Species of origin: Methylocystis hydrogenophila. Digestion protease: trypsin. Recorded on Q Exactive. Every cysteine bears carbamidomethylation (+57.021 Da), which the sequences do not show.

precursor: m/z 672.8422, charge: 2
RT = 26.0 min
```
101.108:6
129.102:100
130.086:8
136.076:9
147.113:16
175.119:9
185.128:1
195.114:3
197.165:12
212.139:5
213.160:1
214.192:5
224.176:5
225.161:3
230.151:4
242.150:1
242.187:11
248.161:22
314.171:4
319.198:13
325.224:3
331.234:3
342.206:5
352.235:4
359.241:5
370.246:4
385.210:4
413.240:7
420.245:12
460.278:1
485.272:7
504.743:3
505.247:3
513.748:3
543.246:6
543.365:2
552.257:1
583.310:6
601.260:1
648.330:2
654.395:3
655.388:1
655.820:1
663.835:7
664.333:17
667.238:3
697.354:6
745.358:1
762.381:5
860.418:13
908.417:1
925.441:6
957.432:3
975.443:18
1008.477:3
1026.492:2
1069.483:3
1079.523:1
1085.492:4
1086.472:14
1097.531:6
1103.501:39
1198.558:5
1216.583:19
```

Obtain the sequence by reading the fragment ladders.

Taking the precursor at m/z 672.8422 with its charge of 2+, we get a neutral mass of 1343.670 Da.

y series, read from the C-terminus, starting from water plus a proton (19.018):
y1 147.113: +128.095 = K
y2 248.161: +101.048 = T
y3 319.198: +71.037 = A
y4 420.245: +101.047 = T
y5 583.310: +163.065 = Y
y6 697.354: +114.044 = N
y7 860.418: +163.064 = Y
y8 975.443: +115.025 = D
y9 1103.501: +128.058 = Q
y10 1216.583: +113.082 = L/I
Intact peptide (MH+) less the final y ion: 128.09 = K

The b series is read from the N-terminus and starts from a proton (1.007):
b2 242.187: +241.180 = a gap that could be K + L/I
b3 370.246: +128.059 = Q
b4 485.272: +115.026 = D
b5 648.330: +163.058 = Y
b6 762.381: +114.051 = N
b7 925.441: +163.060 = Y
b8 1026.492: +101.051 = T
b9 1097.531: +71.039 = A
Taking water and the last b ion from MH+ leaves 229.14 = a gap that could be K + T

Answer: the peptide is KIQDYNYTATK, with calculated mass 1343.672 Da. The ladders do not distinguish L from I.

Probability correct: 99%
Marked peaks:
m/z 101.108: a1
m/z 129.102: y1-H2O
m/z 130.086: y1-NH3
m/z 136.076: immonium Y
m/z 147.113: y1
m/z 214.192: a2
m/z 224.176: b2-H2O
m/z 225.161: b2-NH3
m/z 230.151: y2-H2O
m/z 242.150: IQ internal
m/z 242.187: b2
m/z 248.161: y2
m/z 319.198: y3
m/z 352.235: b3-H2O
m/z 370.246: b3
m/z 420.245: y4
m/z 485.272: b4
m/z 504.743: b8-H2O^2
m/z 505.247: b8-H2O^2 M+1
m/z 513.748: b8^2
m/z 543.246: y9-H2O^2
m/z 552.257: y9^2
m/z 583.310: y5
m/z 648.330: b5
m/z 663.835: precursor-H2O^2
m/z 664.333: precursor-NH3^2
m/z 697.354: y6
m/z 745.358: b6-NH3
m/z 762.381: b6
m/z 860.418: y7
m/z 908.417: b7-NH3
m/z 925.441: b7
m/z 957.432: y8-H2O
m/z 975.443: y8
m/z 1008.477: b8-H2O
m/z 1026.492: b8
m/z 1079.523: b9-H2O
m/z 1085.492: y9-H2O
m/z 1086.472: y9-NH3
m/z 1097.531: b9
m/z 1103.501: y9
m/z 1216.583: y10